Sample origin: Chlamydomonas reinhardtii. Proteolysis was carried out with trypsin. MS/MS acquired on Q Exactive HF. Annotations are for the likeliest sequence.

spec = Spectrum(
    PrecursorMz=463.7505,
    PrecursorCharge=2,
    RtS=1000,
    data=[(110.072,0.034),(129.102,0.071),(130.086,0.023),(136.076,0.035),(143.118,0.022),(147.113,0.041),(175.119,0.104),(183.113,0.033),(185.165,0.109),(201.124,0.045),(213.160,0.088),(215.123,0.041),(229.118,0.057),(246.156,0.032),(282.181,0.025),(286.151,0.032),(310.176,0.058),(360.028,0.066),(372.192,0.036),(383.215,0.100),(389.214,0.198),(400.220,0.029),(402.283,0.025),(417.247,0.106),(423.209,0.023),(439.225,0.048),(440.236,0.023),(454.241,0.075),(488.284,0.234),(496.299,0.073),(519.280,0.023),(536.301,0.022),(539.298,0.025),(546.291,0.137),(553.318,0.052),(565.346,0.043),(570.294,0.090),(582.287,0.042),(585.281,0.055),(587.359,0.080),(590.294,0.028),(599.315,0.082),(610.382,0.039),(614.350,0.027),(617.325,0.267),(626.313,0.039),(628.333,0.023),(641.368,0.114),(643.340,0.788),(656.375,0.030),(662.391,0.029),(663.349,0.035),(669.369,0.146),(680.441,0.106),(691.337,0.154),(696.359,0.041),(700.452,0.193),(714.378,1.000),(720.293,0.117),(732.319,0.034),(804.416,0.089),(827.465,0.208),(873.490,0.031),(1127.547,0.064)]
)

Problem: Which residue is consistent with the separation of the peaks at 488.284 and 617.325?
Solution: The gap is 129.041, which matches glutamate (E), residue mass 129.043.

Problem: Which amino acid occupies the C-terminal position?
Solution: K, lysine.

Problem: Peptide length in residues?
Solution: 9 residues in total.

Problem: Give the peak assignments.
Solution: {"y1 +K": 147.113, "y4 +GGQ": 389.214, "y5 +V": 488.284, "y6 +E": 617.325, "b3 +(pyro)-QVV": 310.176, "y1-H2O": 129.102, "y1-NH3": 130.086, "y4-NH3": 372.192, "y6-H2O": 599.315, "a2": 183.113, "a3": 282.181}

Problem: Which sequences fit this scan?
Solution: (pyro)-QVVEVGGQK
How sure: secure
Looks chimeric with: VIAPEIER, charge 2, m/z 463.77; its peaks: y1 175.119, b2 213.160, y3 417.247, y4 546.291, y5 643.340, y6 714.378, y7 827.465